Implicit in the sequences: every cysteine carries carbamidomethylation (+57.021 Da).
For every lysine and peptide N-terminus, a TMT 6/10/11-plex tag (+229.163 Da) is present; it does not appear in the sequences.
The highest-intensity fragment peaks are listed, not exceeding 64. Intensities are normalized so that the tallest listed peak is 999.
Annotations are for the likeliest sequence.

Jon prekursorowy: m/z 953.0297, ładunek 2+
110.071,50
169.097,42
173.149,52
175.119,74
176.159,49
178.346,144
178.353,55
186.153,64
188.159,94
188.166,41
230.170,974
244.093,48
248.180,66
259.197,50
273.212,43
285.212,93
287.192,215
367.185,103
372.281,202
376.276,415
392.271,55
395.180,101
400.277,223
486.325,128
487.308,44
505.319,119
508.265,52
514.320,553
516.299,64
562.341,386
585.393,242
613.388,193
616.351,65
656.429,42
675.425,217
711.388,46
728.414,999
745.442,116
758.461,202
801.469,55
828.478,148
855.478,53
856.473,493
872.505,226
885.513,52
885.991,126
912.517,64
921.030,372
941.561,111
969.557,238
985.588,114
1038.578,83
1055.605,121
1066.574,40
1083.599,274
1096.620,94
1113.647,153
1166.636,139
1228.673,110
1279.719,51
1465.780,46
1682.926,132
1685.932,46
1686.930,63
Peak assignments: 376.276 [y1 +K], 505.319 [y2 +E], 562.341 [y3 +G], 675.425 [y4 +L], 287.192 [b1 +G], 400.277 [b2 +L], 514.320 [b3 +N], 613.388 [b4 +V], 728.414 [b5 +D], 856.473 [b6 +Q], 969.557 [b7 +L], 1083.599 [b8 +N], 487.308 [y2-H2O], 758.461 [y5-CH4SO], 872.505 [y6-CH4SO], 985.588 [y7-CH4SO], 1113.647 [y8-CH4SO], 1228.673 [y9-CH4SO], 711.388 [b5-NH3], 1066.574 [b8-NH3], 1166.636 [b9-CH4SO], 1279.719 [b10-CH4SO], 1465.780 [b12-CH4SO], 259.197 [a1], 372.281 [a2], 486.325 [a3], 585.393 [a4], 828.478 [a6], 941.561 [a7], 1055.605 [a8], 921.030 [p-CH4SO++], 244.093 [DQ internal], 230.170 [cleaved tag]
Candidates, best first:
#1 GLNVDQLNM(ox)LGEK 0.99
Elemental formula: C76[13C]8H143N19[15N]2O26S | Error: +0.3 ppm | Explained intensity: 78% | From protein: Signal transducer and activator of transcription 1-alpha/beta (STAT1, P42224) | Location: 513-525 | Order taken from the database: none

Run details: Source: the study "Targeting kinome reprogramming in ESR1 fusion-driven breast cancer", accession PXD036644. Species in the dataset: Homo sapiens and Mus musculus. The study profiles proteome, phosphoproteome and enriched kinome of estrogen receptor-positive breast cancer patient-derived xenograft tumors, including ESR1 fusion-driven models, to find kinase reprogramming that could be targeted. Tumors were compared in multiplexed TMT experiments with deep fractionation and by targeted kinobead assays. Recorded for this sample: material: patient-derived xenograft tumor; clinical group: ER-positive breast cancer; fraction: 04. The digest was prepared with trypsin. Measured on LTQ Orbitrap (HCD).